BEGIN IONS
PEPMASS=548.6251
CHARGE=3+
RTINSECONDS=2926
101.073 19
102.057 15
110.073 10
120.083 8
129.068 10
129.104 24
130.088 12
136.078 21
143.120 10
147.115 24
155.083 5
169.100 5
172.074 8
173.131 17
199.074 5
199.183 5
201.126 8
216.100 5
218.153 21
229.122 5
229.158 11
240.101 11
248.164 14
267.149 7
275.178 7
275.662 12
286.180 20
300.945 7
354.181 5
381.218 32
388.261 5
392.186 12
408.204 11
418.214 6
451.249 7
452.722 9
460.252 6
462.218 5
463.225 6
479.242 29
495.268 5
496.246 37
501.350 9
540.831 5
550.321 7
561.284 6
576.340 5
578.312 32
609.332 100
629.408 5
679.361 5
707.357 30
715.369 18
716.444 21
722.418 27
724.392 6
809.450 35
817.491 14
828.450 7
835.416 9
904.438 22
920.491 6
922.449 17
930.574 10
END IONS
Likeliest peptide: GNVHAVEQSILDYAK [99%]
Mods: none; Calculated mass: 1642.8315 Da; Precursor neutral mass: 1642.853 Da; Order not shown by the fragments: G1-N2, V3-H4
Fragment ions:
m/z 147.115: y1
m/z 218.153: y2
m/z 381.218: y3
m/z 496.246: y4
m/z 609.332: y5
m/z 722.418: y6
m/z 809.450: y7
m/z 172.074: b2
m/z 408.204: b4
m/z 479.242: b5
m/z 578.312: b6
m/z 707.357: b7
m/z 354.181: b7++
m/z 835.416: b8
m/z 418.214: b8++
m/z 922.449: b9
m/z 129.104: y1-H2O
m/z 130.088: y1-NH3
m/z 201.126: y2-NH3
m/z 920.491: y8-NH3
m/z 460.252: y8-H2O++
m/z 462.218: b5-NH3
m/z 561.284: b6-NH3
m/z 904.438: b9-H2O
m/z 452.722: b9-H2O++
m/z 451.249: a5
m/z 679.361: a7
m/z 216.100: internal-QS
m/z 229.122: internal-VE
m/z 392.186: internal-LDY
m/z 463.225: internal-LDYA
m/z 101.073: Q immonium
m/z 102.057: E immonium
m/z 110.073: H immonium
m/z 136.078: Y immonium
Further peaks fit a co-eluting peptide: KQELSELTSQLQLK, 3+, precursor 548.98. Ions: y3 388.261, y4 501.350, y5 629.408, b6 715.369, y6 716.444, y7 817.491, y8 930.574

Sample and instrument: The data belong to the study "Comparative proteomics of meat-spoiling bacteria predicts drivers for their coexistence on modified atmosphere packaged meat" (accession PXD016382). Enzymatic digestion was performed using trypsin. The instrument in this experiment was Q Exactive HF-X; ions were fragmented by HCD.